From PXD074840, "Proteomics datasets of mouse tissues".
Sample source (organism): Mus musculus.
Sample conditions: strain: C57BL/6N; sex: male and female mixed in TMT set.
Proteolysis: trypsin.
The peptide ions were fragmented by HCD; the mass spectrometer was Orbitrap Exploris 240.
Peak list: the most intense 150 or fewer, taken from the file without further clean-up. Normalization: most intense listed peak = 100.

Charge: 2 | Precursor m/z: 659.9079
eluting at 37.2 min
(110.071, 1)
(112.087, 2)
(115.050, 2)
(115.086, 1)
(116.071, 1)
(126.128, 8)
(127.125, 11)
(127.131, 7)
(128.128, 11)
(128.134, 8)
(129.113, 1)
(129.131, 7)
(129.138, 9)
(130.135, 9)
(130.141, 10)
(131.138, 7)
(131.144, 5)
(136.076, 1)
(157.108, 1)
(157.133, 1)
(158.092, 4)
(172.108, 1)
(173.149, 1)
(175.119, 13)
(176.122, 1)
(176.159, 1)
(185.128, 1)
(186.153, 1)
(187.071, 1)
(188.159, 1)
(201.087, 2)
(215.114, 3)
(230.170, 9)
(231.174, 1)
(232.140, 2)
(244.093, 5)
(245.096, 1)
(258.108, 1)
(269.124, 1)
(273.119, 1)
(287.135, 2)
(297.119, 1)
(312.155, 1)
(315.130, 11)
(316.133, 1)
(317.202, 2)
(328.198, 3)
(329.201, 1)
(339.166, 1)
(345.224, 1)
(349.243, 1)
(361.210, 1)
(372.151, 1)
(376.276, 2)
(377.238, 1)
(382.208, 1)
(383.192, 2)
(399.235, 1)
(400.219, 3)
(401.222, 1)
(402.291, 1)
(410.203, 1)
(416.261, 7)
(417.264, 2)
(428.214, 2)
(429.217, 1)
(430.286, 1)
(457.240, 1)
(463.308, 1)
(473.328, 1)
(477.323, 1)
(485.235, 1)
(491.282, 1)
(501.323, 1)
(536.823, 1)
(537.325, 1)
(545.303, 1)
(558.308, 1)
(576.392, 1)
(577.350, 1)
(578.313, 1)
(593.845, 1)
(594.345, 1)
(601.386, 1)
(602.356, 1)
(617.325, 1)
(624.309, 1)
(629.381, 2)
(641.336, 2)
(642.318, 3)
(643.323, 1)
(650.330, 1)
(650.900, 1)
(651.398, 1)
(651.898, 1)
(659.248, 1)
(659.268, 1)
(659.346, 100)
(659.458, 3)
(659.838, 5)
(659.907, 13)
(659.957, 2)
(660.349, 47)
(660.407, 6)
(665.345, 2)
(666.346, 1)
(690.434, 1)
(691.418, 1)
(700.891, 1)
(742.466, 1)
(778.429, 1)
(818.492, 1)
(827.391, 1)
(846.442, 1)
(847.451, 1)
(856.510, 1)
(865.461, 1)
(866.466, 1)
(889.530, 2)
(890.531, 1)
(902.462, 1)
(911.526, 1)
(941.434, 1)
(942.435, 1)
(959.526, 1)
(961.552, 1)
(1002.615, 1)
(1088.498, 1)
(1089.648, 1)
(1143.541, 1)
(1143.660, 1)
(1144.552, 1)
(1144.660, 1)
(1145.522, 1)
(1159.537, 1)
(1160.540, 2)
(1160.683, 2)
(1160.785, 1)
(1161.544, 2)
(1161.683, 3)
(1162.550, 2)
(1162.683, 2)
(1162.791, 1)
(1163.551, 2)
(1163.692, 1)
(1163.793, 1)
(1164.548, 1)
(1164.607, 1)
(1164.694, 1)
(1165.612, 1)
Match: (tmt)-SIAQLNSK(tmt) 0.90
Monoisotopic mass: 1317.8022 Da
Mass error: -0.7 ppm
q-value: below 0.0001
Taxon: Mus musculus
Precursor neutral mass: 1317.801 Da
Residues the ladder does not order: none
Explained peaks: 376.276 y1+, 463.308 y2+, 577.350 y3+, 690.434 y4+, 818.492 y5+, 889.530 y6+, 1002.615 y7+, 317.202 b1+, 430.286 b2+, 501.323 b3+, 629.381 b4+, 742.466 b5+, 856.510 b6+, 402.291 a2+, 473.328 a3+, 601.386 a4+, 650.900 precursor-H2O++, 651.398 precursor-NH3++, 659.907 precursor++, 230.170 tag ion, 126.128 reporter ion, 127.125 reporter ion, 127.131 reporter ion, 128.128 reporter ion, 128.134 reporter ion, 129.131 reporter ion, 129.138 reporter ion, 130.135 reporter ion, 130.141 reporter ion, 131.138 reporter ion, 131.144 reporter ion, 231.174 tag ion isotope, 651.898 precursor-NH3++ isotope, 660.407 precursor++ isotope, 890.531 y6+ isotope
Further peaks fit a co-eluting peptide: (tmt)-FNSSISYDR/2 at m/z 659.33, with 175.119 y1+, 491.282 b2+, 578.313 b3+, 665.345 b4+, 778.429 b5+, 827.391 y7+, 865.461 b6+, 941.434 y8+